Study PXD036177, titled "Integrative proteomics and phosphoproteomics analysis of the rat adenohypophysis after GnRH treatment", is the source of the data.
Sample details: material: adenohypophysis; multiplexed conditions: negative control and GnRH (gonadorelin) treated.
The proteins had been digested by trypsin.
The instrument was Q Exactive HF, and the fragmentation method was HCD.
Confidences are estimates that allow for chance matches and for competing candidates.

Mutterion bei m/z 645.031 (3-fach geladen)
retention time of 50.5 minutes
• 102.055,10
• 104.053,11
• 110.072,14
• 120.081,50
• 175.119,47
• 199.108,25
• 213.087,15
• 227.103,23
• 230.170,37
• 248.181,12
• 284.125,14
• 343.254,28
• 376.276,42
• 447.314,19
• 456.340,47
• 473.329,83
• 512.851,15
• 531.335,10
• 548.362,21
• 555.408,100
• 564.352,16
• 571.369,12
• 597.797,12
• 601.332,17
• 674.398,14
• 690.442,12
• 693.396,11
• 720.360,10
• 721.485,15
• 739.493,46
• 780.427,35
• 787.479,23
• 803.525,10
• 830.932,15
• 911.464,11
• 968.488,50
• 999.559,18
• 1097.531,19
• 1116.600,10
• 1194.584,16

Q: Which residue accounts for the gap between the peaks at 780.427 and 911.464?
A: The peaks are 131.037 apart, matching methionine (M) with residue mass 131.040.

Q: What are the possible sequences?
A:
- [TMT6plex]-LLVPSPEGMSEIYLR | very high, 99%

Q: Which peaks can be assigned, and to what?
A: 555.408 (b3), 968.488 (y8), 456.340 (b2), 175.119 (y1), 739.493 (b5), 230.170 (whole tag), 780.427 (y6), 343.254 (b1), 199.108 (internal-PE-CO), 227.103 (internal-PE), 1097.531 (y9), 1194.584 (y10), 564.352 (y4), 721.485 (b5-H2O), 284.125 (internal-PEG), 597.797 (y10(2+)), 104.053 (immonium M), 911.464 (y7), 693.396 (y5), 102.055 (immonium E)

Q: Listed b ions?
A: b1, b2, b3 and b5.

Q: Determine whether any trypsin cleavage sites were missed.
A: No site was missed.

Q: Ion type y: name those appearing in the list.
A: y1, y4, y5, y6, y7, y8, y9 and y10.

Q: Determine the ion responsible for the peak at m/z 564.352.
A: The peak at m/z 564.352 belongs to y4, i.e. the last 4 residues (IYLR), charge 1+.